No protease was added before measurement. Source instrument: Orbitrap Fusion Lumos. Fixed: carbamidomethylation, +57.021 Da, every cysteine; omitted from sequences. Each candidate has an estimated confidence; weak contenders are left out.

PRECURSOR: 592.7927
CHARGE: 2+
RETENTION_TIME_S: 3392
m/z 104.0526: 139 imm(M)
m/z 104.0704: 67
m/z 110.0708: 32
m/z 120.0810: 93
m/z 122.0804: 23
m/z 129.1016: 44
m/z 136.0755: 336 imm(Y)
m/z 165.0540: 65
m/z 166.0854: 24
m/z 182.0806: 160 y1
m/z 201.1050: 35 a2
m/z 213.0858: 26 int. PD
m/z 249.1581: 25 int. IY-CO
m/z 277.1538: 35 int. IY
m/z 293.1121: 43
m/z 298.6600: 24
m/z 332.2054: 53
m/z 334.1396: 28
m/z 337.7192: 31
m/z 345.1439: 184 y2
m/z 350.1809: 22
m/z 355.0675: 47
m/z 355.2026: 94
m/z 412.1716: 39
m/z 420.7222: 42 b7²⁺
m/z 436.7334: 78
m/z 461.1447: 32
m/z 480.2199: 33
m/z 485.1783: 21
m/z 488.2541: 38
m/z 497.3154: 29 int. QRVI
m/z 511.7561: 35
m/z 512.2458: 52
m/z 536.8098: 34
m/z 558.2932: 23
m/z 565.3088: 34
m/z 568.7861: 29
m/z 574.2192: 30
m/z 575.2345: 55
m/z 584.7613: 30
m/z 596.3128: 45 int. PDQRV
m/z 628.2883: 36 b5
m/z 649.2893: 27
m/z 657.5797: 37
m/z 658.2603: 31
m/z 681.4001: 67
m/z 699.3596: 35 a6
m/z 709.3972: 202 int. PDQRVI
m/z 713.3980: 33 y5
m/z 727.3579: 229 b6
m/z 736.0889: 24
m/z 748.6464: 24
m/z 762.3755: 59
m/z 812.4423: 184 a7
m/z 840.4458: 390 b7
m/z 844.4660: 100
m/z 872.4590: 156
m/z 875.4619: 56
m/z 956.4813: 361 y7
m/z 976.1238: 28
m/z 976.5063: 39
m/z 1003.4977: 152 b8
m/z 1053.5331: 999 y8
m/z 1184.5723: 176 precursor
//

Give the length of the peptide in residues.
9 residues.

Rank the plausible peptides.
MPDQRVIYY - 0.99

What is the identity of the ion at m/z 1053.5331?
Assignment for m/z 1053.5331: y8, i.e. the last 8 residues (PDQRVIYY), charge 1+.